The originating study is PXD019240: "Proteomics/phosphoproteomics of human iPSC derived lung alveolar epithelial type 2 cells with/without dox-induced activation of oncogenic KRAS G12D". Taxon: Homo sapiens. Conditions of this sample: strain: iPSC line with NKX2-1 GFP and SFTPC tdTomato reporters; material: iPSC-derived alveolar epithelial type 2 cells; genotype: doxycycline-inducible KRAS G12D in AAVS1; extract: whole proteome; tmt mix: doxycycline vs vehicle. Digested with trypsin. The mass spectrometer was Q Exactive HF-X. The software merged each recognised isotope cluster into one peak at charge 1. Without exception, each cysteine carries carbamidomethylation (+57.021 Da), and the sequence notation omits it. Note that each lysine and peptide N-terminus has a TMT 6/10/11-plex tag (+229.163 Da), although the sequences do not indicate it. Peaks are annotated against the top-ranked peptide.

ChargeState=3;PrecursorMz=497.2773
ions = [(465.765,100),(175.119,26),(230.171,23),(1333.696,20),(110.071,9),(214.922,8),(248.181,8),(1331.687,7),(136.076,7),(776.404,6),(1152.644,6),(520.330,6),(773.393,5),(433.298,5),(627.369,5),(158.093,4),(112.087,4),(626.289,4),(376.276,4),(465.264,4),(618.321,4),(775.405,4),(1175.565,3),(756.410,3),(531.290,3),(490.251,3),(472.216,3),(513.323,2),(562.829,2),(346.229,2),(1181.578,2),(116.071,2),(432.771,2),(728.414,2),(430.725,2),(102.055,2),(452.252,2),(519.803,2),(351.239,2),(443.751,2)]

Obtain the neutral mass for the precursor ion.
Mass (neutral) 1488.810 Da, computed as (m/z − 1.00728) × 3.

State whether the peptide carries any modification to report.
Nope.

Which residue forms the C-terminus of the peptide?
Arginine, i.e. R.

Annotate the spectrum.
175.12 is y1, 626.29 is y5, 351.24 is b3^2+, 432.77 is b4^2+, 519.80 is b6^2+, 1152.64 is b7, 158.09 is y1-17, 112.09 is R-17 immonium, 136.08 is Y immonium, 230.17 is whole tag

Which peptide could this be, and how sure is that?
GKGYSSNYR, high, 99%

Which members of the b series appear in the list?
b3, b4, b6 and b7.